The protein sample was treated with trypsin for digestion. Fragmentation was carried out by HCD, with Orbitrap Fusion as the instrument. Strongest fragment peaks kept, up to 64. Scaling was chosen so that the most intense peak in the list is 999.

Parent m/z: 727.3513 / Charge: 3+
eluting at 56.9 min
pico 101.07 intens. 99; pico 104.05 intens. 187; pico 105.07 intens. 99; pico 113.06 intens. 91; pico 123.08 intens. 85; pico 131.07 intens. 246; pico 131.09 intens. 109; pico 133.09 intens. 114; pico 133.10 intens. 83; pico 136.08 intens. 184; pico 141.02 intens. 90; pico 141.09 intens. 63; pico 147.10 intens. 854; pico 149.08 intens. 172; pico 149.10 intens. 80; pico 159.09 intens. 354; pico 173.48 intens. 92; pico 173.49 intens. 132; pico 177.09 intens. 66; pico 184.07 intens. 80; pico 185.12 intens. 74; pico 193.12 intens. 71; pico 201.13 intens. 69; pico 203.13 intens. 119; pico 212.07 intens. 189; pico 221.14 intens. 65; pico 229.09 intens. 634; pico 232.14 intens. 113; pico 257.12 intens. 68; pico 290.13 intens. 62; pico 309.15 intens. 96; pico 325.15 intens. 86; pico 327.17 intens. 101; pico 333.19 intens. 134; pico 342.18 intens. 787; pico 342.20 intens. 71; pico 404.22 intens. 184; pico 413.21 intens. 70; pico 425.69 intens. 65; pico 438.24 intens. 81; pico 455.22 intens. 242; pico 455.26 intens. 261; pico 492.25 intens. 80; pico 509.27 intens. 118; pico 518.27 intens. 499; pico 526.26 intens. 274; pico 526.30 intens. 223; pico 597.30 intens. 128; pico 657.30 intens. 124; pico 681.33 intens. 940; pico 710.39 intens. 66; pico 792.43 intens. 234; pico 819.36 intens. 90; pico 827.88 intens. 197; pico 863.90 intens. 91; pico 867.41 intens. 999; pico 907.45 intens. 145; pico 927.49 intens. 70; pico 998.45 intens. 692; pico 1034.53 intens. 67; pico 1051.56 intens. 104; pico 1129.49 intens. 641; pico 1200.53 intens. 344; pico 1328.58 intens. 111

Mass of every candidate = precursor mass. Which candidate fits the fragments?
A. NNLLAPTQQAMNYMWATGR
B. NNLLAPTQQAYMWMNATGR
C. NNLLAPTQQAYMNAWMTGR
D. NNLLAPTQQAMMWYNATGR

Answer D: NNLLAPTQQAMMWYNATGR.

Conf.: near certain, 99%
Ion assignments:
y2	232.14
y3	333.19
y4	404.22
y5	518.27
y6	681.33
y7	867.41
y8	998.45
y9	1129.49
y10	1200.53
y11	1328.58
y14^2	827.88
b2	229.09
b3	342.18
b4	455.26
b5	526.30
b10	1051.56
y7-NH3^2	425.69
y14-NH3^2	819.36
b2-NH3	212.07
b3-NH3	325.15
b4-NH3	438.24
b5-NH3	509.27
b10-NH3	1034.53
int(QQ)	257.12
int(PTQ-H2O)	309.15
int(PTQ)	327.17
int(PTQQ)	455.22
int(PTQQA)	526.26
int(PTQQAM)	657.30
immonium Q	101.07
immonium M	104.05
immonium Y	136.08
immonium W	159.09